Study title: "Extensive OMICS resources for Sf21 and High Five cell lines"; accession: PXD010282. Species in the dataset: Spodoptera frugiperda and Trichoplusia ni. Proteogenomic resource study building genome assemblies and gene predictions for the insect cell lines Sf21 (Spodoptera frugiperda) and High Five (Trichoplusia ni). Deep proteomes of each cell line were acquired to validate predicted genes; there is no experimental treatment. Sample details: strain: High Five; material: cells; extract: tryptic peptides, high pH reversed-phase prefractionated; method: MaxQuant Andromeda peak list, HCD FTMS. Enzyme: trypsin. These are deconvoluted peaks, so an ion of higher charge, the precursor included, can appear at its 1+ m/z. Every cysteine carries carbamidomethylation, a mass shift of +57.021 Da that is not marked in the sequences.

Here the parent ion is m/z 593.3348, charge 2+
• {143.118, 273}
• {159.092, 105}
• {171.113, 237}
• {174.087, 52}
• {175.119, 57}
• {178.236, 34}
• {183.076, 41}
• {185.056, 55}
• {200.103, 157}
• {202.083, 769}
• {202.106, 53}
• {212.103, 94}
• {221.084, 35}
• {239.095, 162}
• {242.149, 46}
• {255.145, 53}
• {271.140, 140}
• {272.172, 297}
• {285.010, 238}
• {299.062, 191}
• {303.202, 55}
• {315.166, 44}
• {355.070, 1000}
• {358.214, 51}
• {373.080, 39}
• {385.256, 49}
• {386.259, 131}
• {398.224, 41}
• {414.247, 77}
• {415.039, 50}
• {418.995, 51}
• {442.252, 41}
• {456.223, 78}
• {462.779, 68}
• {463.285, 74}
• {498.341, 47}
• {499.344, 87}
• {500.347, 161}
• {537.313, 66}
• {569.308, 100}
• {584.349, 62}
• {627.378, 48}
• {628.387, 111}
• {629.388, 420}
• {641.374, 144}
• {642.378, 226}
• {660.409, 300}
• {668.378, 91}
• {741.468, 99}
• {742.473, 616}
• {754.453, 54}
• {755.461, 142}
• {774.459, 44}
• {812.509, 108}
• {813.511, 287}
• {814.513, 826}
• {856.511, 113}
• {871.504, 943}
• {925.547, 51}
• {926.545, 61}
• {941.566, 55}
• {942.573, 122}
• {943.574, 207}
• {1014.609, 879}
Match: SNIPNPFIVGK (prob. 0.99)
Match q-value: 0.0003 | Protein: Syntaxin-18 (LOC113493803, A0A7E5VHE4) | Species: Trichoplusia ni | Residues the ladder does not order: S1-N2, P6-I8, V9-K11
Fragment matches: {"y(8)": 871.504, "b(2)": 202.083, "y(6)": 660.409, "y(3)": 303.202, "b(2)-17": 185.056, "a(2)": 174.087, "y(7)": 774.459, "b(3)": 315.166}